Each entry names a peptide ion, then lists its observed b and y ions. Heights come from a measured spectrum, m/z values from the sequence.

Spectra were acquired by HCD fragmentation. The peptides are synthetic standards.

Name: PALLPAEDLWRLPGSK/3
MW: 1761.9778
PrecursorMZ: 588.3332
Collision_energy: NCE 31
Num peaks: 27
147.1128 4 y_1
169.0972 35 b_2
234.1448 1 y_2
282.1812 45 b_3
291.1663 1 y_3
388.2191 10 y_4
395.2653 10 b_4
422.2454 1 y_7^2
478.7874 3 y_8^2
501.3031 2 y_5
536.3009 2 y_9^2
563.3552 1 b_6
600.8222 2 y_10^2
631.8482 1 b_11^2
636.3408 3 y_11^2
657.4042 4 y_6
684.8671 100 y_12^2
741.4092 20 y_13^2
797.9512 14 y_14^2
807.4247 1 b_8
833.4698 13 y_15^2
843.4835 5 y_7
956.5676 2 y_8
1071.5946 2 y_9
1200.6372 2 y_10
1271.6743 2 y_11
1368.7271 4 y_12

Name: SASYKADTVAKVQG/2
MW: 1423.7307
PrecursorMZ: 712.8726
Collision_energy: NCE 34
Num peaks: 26
159.0764 75 b_2
204.0979 100 y_2
246.1084 99 b_3
303.1663 50 y_3
409.1718 15 b_4
431.2613 48 y_4
502.2984 40 y_5
508.7904 35 y_10^2
537.2667 19 b_5
561.7931 10 b_11^2
601.3668 10 y_6
608.3038 54 b_6
611.3273 86 b_12^2
633.8381 15 y_12^2
675.3566 27 b_13^2
702.4145 25 y_7
723.3308 53 b_7
817.4414 23 y_8
824.3785 43 b_8
888.4785 44 y_9
923.4469 55 b_9
994.4840 96 b_10
1016.5735 25 y_10
1122.5790 32 b_11
1221.6473 24 b_12
1266.6688 7 y_12

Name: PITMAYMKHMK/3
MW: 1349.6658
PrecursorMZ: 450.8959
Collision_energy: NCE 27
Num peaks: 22
147.1128 21 y_1
211.1441 24 b_2
272.1572 2 y_4^2
278.1533 9 y_2
312.1918 3 b_3
337.6775 3 y_5^2
415.2122 18 y_3
419.2091 8 y_6^2
443.2323 5 b_4
454.7277 10 y_7^2
514.2694 12 b_5
520.2479 16 y_8^2
537.2672 7 b_9^2
543.3072 13 y_4
570.7718 100 y_9^2
602.7874 8 b_10^2
627.3138 42 y_10^2
674.3477 16 y_5
677.3327 6 b_6
837.4109 8 y_6
908.4481 14 y_7
1039.4885 3 y_8